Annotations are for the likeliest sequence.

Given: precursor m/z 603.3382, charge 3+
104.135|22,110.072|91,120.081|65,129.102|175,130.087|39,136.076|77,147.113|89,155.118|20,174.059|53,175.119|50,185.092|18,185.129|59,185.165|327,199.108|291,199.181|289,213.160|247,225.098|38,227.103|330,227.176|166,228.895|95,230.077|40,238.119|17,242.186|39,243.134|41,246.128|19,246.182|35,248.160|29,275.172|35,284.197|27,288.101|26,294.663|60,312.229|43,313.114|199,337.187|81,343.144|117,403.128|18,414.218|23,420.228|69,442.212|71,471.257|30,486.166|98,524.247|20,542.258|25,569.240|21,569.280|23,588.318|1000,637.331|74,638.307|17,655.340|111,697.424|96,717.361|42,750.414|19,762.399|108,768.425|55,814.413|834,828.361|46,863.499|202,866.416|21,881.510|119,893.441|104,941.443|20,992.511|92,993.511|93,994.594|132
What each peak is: y1 = 147.11, y2 = 246.18, y3 = 420.23, y5 = 588.32, y5^2 = 294.66, y6 = 717.36, y7 = 814.41, b2 = 227.18, b6 = 697.42, b8 = 881.51, b9 = 994.59, y1-H2O = 129.10, y1-NH3 = 130.09, b8-H2O = 863.50, a2 = 199.18, int. PS = 185.09, int. PE-CO = 199.11, int. PE = 227.10, int. ND = 230.08, int. IK = 242.19, int. PAC[+71.0371] = 343.14, int. PAC[+71.0371]V = 442.21, int. IKND = 471.26, int. PEPAC[+71.0371] = 569.24
Match: IIIKNDPSLPEPAC[+71.0371]VK
Chance of being right: 75%

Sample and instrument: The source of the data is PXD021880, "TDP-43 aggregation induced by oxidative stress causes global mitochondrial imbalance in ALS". The sample derives from Mus musculus. The protease here was trypsin. Recorded on Q Exactive HF. Fragment m/z values are singly charged equivalents where a charge could be assigned, and as recorded otherwise.